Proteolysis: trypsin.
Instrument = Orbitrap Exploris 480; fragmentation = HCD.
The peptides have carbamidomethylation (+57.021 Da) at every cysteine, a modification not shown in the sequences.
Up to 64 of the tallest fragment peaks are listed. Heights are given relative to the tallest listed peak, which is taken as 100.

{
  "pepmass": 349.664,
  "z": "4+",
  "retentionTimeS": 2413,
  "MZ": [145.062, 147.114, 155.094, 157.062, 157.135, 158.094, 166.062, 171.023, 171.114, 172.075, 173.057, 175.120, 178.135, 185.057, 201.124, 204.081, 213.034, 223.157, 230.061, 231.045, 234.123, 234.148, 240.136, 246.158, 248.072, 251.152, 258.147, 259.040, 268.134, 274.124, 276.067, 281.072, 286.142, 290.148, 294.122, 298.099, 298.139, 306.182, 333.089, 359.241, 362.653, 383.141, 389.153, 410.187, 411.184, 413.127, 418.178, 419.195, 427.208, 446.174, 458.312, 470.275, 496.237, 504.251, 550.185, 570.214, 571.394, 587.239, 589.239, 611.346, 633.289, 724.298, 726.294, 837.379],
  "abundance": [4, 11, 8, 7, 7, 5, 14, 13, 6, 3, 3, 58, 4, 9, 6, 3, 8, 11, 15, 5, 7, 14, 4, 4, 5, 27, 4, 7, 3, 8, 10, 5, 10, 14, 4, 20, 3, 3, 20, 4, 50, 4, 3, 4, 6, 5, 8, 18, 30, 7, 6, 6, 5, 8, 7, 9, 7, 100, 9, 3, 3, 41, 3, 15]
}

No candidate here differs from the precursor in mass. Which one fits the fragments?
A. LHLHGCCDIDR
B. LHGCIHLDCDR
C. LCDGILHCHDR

C, namely LCDGILHCHDR. How many b and y ions does each candidate match? 3 for A, 3 for B and 13 for C.

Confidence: 0.99
Fragment matches: 145.062 is int DG-CO, 158.094 is y1-NH3, 171.114 is int GI, 173.057 is int DG, 175.120 is y1, 223.157 is int LH-CO, 248.072 is int CD-CO, 251.152 is int LH, 274.124 is b2, 276.067 is int CD, 286.142 is int DGI, 290.148 is y2, 294.122 is y4^2, 298.099 is int HC, 333.089 is int CDG, 362.653 is y5^2, 389.153 is b3, 410.187 is y6-H2O^2, 411.184 is int LHC, 413.127 is int CHD, 418.178 is a4, 419.195 is y6^2, 427.208 is y3, 446.174 is b4, 504.251 is y8^2, 550.185 is int HCHD, 570.214 is y4-NH3, 587.239 is y4, 724.298 is y5, 837.379 is y6